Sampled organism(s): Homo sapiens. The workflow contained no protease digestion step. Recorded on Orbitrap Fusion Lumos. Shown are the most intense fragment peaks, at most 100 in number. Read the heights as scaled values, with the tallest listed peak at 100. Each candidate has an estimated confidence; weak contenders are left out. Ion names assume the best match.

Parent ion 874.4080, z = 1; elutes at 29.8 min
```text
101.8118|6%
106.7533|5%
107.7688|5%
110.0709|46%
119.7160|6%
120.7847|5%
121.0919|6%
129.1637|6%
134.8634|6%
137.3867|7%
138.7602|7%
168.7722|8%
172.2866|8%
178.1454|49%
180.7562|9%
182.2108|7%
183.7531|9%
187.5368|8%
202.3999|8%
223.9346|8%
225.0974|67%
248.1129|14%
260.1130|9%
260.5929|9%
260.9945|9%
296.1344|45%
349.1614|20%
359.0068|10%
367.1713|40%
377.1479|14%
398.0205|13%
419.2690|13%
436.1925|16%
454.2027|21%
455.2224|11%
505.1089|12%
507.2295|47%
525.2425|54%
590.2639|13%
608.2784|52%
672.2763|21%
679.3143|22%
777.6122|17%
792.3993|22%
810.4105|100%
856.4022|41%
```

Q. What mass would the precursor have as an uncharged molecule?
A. It is 873.401 Da, since (m/z − 1.00728) × 1 gives that value.

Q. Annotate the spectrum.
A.
| m/z | ion |
|---|---|
| 225.0974 | b2 +HS |
| 296.1344 | b3 +A |
| 367.1713 | b4 +A |
| 454.2027 | b5 +S |
| 525.2425 | b6 +A |
| 672.2763 | b7 +M[+15.9949] |
| 349.1614 | b4-H2O |
| 436.1925 | b5-H2O |
| 507.2295 | b6-H2O |
| 608.2784 | b7-CH4SO |
| 679.3143 | b8-CH4SO |
| 810.4105 | prec-CH4SO |
| 856.4022 | prec-H2O |
| 377.1479 | int. ASAM[+15.9949] |
| 110.0709 | imm(H) |

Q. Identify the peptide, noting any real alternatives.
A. HSAASAM[+15.9949]AL [0.99]

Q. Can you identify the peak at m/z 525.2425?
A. The peak at m/z 525.2425 is assigned to b6, which represents the first 6 residues (HSAASA), charge 1+.

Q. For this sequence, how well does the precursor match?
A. The computed m/z is 874.4087; the error is therefore -0.8 ppm.

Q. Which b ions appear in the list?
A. b2, b3, b4, b5, b6 and b7.

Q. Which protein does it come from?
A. Muscleblind-like protein 3 (MBNL3, Q9NUK0), residues 251 to 259.